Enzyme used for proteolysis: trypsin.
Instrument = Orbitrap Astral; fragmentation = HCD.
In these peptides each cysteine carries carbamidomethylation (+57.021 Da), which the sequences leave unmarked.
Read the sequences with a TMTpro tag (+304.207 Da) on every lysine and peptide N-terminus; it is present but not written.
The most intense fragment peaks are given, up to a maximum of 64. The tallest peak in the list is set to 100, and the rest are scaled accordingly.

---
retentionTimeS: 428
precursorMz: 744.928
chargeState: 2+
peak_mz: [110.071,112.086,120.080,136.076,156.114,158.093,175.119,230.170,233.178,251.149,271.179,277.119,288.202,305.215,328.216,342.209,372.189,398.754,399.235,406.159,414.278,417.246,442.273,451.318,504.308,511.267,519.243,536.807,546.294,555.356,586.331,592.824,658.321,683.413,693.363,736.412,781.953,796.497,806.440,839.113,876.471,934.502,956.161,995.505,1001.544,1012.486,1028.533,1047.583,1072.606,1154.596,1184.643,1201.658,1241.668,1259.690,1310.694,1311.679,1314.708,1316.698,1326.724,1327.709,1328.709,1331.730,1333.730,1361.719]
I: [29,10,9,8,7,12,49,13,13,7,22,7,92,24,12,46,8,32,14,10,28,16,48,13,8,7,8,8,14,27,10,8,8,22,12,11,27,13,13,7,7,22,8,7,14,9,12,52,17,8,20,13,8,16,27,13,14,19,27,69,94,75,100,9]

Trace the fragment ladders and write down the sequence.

The precursor ion (m/z 744.928, charge 2+) has a neutral mass of 1487.841 Da.

y ions: C-terminus first, starting mass water plus a proton (19.018):
y1 175.119: +156.101 = R
y2 288.202: +113.083 = L/I
y3 417.246: +129.044 = E
y4 546.294: +129.048 = E
y5 693.363: +147.069 = F
y6 806.440: +113.077 = L/I
y7 934.502: +128.062 = Q
y8 1047.583: +113.081 = L/I
Intact peptide (MH+) less the final y ion: 441.27 = H with the terminal +304.21

b series, reading in from the N-terminus, initial value a proton (1.007):
b1 442.273: +441.266 = H with the terminal +304.21
b2 555.356: +113.083 = L/I
b3 683.413: +128.057 = Q
b4 796.497: +113.084 = L/I
b6 1072.606: +276.109 = a gap that could be E + F
b7 1201.658: +129.052 = E
Last b -> MH+ - H2O (whole peptide): 269.18 = a gap that could be L/I + R

So the match is HLQLFEELR, and its mass works out to 1487.842 Da. Note that the steps do not separate L from I.

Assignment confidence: confident
What each peak is: 110.071 immonium H | 112.086 immonium R-NH3 | 120.080 immonium F | 158.093 y1-NH3+ | 175.119 y1+ | 271.179 y2-NH3+ | 277.119 int(FE) | 288.202 y2+ | 305.215 cleaved tag | 398.754 b4++ | 399.235 y3-H2O+ | 406.159 int(FEE) | 414.278 a1+ | 417.246 y3+ | 442.273 b1+ | 519.243 int(LFEE) | 536.807 b6++ | 546.294 y4+ | 555.356 b2+ | 592.824 b7-NH3++ | 683.413 b3+ | 693.363 y5+ | 736.412 p-NH3++ | 796.497 b4+ | 806.440 y6+ | 934.502 y7+ | 1047.583 y8+ | 1072.606 b6+ | 1184.643 b7-NH3+ | 1201.658 b7+